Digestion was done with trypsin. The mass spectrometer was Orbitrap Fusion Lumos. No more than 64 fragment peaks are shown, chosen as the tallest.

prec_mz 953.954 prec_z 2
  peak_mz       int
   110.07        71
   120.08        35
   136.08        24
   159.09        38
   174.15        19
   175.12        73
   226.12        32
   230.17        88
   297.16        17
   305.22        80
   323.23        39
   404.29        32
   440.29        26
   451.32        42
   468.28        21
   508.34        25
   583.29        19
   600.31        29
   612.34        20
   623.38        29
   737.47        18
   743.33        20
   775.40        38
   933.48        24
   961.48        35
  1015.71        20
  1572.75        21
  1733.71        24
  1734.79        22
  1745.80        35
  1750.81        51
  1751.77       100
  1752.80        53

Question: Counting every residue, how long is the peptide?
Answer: Residues: 12.

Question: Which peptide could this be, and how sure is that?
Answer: (tmtpro)-YSGYWWC(cam)PQAER - 99%

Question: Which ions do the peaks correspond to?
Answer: y1 = 175.12 | y5 = 600.31 | b1 = 468.28 | b3 = 612.34 | b4 = 775.40 | b5 = 961.48 | y5-NH3 = 583.29 | y6-NH3 = 743.33 | a1 = 440.29 | int. PQA = 297.16 | Y immonium = 136.08 | W immonium = 159.09 | cleaved tag = 305.22

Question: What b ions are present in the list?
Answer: b1, b3, b4 and b5.